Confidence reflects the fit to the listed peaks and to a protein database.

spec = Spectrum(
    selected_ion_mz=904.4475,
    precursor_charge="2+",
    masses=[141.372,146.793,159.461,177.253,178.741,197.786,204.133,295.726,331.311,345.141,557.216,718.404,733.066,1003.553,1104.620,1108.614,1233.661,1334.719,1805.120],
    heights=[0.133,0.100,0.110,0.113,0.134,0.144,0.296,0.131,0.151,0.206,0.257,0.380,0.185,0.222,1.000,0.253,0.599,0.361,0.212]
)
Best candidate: ETDQTETVSVQSSVLGK (highly likely)
PTMs: none; Monoisotopic mass: 1806.8847 Da; Precursor error: -2.4 ppm; Share of listed intensity explained: 62%; From protein: Transcription factor SPT20 homolog (SUPT20H, Q8NEM7); Measured neutral mass: 1806.880 Da
Fragment matches:
mz,ion
204.133,y2
345.141,int TDQ
557.216,b5-18
718.404,y7
1104.620,y11
1233.661,y12
1334.719,y13

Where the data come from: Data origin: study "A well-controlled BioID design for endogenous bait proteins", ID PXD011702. The sample comes from Homo sapiens. Proteolysis was carried out with trypsin. The mass spectrometer was Q Exactive. Processing: isotope clusters collapsed and converted to charge 1; other peaks left as measured.